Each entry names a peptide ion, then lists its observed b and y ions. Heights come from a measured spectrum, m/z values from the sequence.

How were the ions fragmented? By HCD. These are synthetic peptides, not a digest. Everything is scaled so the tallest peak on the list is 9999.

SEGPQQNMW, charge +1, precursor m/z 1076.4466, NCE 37
205.097, 7426 = y1
217.082, 7387 = b2
274.103, 9999 = b3
336.138, 4108 = y2
371.156, 4021 = b4
499.215, 5126 = b5
627.273, 2461 = b6

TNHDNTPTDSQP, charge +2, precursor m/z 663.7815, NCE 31
116.071, 8700 = y1
216.098, 1804 = b2
244.129, 346 = y2
331.161, 141 = y3
342.141, 149 = b6^2
353.157, 967 = b3
390.667, 319 = b7^2
441.191, 750 = b8^2
468.184, 1764 = b4
498.704, 2715 = b9^2
542.221, 1665 = b10^2
582.227, 1954 = b5
606.250, 622 = b11^2
644.289, 541 = y6
683.274, 9999 = b6
780.327, 395 = b7
881.375, 1244 = b8
996.402, 3164 = b9
1083.434, 1698 = b10
1211.492, 3713 = b11

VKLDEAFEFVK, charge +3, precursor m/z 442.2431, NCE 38
147.113, 9999 = y1
197.128, 180 = y3^2
228.171, 2929 = b2
228.644, 385 = b4^2
246.181, 7812 = y2
293.166, 261 = b5^2
328.684, 54 = b6^2
335.184, 341 = y5^2
341.255, 767 = b3
393.250, 6118 = y3
456.282, 1337 = b4
522.292, 4819 = y4
540.274, 282 = b9^2
613.327, 37 = y10^2
656.361, 811 = b6
669.361, 2851 = y5
740.398, 514 = y6
803.430, 87 = b7
869.440, 112 = y7
932.472, 48 = b8
984.467, 188 = y8
1079.541, 49 = b9
1097.551, 57 = y9

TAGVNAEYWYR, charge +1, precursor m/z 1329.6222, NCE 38
173.092, 3078 = b2
175.119, 9999 = y1
230.114, 6225 = b3
329.182, 2356 = b4
338.182, 2973 = y2
443.225, 1142 = b5
514.262, 2184 = b6
524.262, 2445 = y3
643.305, 1625 = b7
687.325, 5126 = y4
816.367, 845 = y5
887.405, 1783 = y6
1228.575, 898 = y10

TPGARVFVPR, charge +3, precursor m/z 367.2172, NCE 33
175.119, 1245 = y1
272.172, 1006 = y2
371.240, 233 = y3
422.761, 530 = y7^2
451.272, 9999 = y8^2
499.798, 4143 = y9^2
518.309, 1770 = y4
617.377, 539 = y5

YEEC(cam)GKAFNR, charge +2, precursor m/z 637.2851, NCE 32
175.119, 2025 = y1
289.162, 1565 = y2
293.113, 9037 = b2
318.185, 136 = y5^2
346.696, 419 = y6^2
422.156, 2771 = b3
426.711, 5195 = y7^2
436.230, 3479 = y3
491.232, 6493 = y8^2
507.267, 8700 = y4
555.753, 5644 = y9^2
582.186, 554 = b4
635.362, 2435 = y5
639.208, 194 = b5
692.384, 9208 = y6
767.303, 462 = b6
838.340, 691 = b7
852.414, 8246 = y7
981.457, 9999 = y8
985.408, 222 = b8
1110.500, 1595 = y9

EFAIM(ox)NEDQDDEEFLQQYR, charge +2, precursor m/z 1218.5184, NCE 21
175.119, 3552 = y1
277.118, 327 = b2
338.182, 4541 = y2
348.155, 2021 = b3
461.239, 1110 = b4
466.241, 7968 = y3
594.299, 9999 = y4
608.275, 1859 = b5
707.383, 5805 = y5
722.318, 897 = b6
851.360, 1766 = b7
854.452, 5722 = y6
966.387, 1345 = b8
983.495, 2683 = y7
988.402, 3908 = y15^2
1044.944, 2719 = y16^2
1080.463, 3044 = y17^2
1094.446, 1083 = b9
1112.537, 1540 = y8
1227.564, 1957 = y9
1324.500, 784 = b11
1342.591, 2226 = y10
1453.542, 1063 = b12
1470.650, 1520 = y11
1582.585, 1280 = b13
1585.677, 3142 = y12
1714.719, 927 = y13
1729.653, 938 = b14
1828.762, 1947 = y14
1842.737, 1117 = b15
1970.796, 588 = b16
1975.797, 1188 = y15

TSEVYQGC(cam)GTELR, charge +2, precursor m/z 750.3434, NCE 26
175.119, 848 = y1
189.087, 1803 = b2
288.203, 1411 = y2
318.130, 7948 = b3
368.176, 23 = y6^2
417.198, 4687 = b4
417.246, 514 = y3
460.716, 398 = y8^2
518.293, 404 = y4
542.248, 1291 = y9^2
575.315, 2058 = y5
580.261, 1134 = b5
591.782, 421 = y10^2
656.304, 367 = y11^2
699.820, 129 = y12^2
708.320, 496 = b6
735.345, 1588 = y6
765.341, 186 = b7
792.367, 9745 = y7
920.425, 6464 = y8
925.372, 88 = b8
982.393, 41 = b9
1083.489, 9999 = y9
1182.557, 2228 = y10
1212.484, 46 = b11
1311.600, 570 = y11
1325.568, 43 = b12
1398.632, 42 = y12

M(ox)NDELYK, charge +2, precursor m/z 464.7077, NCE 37
147.113, 9999 = y1
262.086, 1209 = b2
310.176, 5825 = y2
391.190, 1136 = y6^2
423.260, 1439 = y3
552.303, 833 = y4
667.330, 1671 = y5

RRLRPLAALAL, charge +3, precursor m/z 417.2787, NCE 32
132.102, 4575 = y1
157.108, 143 = b2^2
203.139, 1911 = y2
396.769, 87 = b6^2
432.288, 1070 = b7^2
467.806, 9999 = b8^2
524.349, 8637 = b9^2
559.867, 4892 = b10^2
934.606, 102 = b8

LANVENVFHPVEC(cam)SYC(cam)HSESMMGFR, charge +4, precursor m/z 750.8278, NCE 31
175.119, 1490 = y1
185.128, 5214 = b2
299.171, 3554 = b3
322.187, 220 = y2
379.209, 981 = y3
398.240, 555 = b4
510.249, 837 = y4
527.282, 152 = b5
541.231, 1594 = y9^2
621.247, 904 = y10^2
641.290, 617 = y5
659.597, 457 = y16^3
675.346, 138 = b12^2
705.283, 907 = y17^3
728.322, 1799 = y6
746.294, 289 = y12^2
754.306, 391 = y18^3
787.329, 230 = y19^3
787.341, 230 = b20^3
825.343, 1238 = y20^3
826.310, 1085 = y13^2
857.364, 2024 = y7
868.357, 1822 = y21^3
890.831, 1443 = y14^2
901.380, 990 = y22^3
939.394, 1244 = y23^3
940.365, 1334 = y15^2
944.396, 4365 = y8
963.073, 898 = y24^3
988.892, 9999 = y16^2
1057.421, 2207 = y17^2
1081.455, 2125 = y9
1130.955, 1599 = y18^2
1136.991, 263 = b19^2
1180.507, 250 = b20^2
1237.511, 520 = y20^2
1241.486, 1396 = y10
1302.032, 637 = y21^2
1651.612, 370 = y13
1976.776, 479 = y16

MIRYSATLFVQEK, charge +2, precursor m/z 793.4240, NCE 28
147.113, 6933 = y1
276.155, 4467 = y2
401.233, 1354 = b3
404.214, 4755 = y3
503.282, 4062 = y4
650.351, 2091 = y5
936.497, 6225 = b8
1083.566, 9374 = b9
1182.634, 9999 = b10
1310.693, 5781 = b11
1439.735, 4194 = b12

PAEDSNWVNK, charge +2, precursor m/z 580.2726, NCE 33
147.113, 3383 = y1
169.097, 9999 = b2
261.156, 6537 = y2
298.140, 2839 = b3
360.224, 2467 = y3
413.167, 2082 = b4
500.199, 564 = b5
546.303, 1316 = y4
614.242, 2179 = b6
660.346, 855 = y5
747.378, 2656 = y6
800.321, 1938 = b7
862.405, 3093 = y7
899.389, 611 = b8
991.448, 5839 = y8
1062.485, 7299 = y9